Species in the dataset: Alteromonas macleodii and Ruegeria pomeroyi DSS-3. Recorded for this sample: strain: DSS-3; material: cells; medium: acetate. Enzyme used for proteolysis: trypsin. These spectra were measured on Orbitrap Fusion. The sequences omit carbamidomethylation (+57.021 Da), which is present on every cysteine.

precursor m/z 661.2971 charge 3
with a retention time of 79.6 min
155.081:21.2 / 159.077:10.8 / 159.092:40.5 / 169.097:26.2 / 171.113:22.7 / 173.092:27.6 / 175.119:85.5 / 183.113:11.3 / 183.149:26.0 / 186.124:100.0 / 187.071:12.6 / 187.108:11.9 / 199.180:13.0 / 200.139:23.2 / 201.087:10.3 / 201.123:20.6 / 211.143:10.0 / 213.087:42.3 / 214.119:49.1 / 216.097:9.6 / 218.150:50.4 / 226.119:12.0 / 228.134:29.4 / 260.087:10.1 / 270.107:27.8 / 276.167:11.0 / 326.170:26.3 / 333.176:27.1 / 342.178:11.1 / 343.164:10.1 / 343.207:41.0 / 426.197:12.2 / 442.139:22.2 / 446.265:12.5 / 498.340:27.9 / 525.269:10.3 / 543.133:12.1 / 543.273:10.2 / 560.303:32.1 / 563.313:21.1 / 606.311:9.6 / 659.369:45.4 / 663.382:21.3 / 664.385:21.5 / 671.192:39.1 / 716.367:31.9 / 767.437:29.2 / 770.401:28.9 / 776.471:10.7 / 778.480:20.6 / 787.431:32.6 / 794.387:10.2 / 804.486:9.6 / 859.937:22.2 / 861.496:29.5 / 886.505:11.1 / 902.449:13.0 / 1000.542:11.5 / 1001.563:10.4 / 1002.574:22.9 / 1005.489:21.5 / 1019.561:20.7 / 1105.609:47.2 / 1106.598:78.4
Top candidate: GTAYNTEDVEWGEAQGVR, probability 0.60
Precursor neutral mass: 1980.869 Da
Peak assignments:
159.08: b2+
159.09: immonium W
175.12: y1+
716.37: y7+
902.45: y8+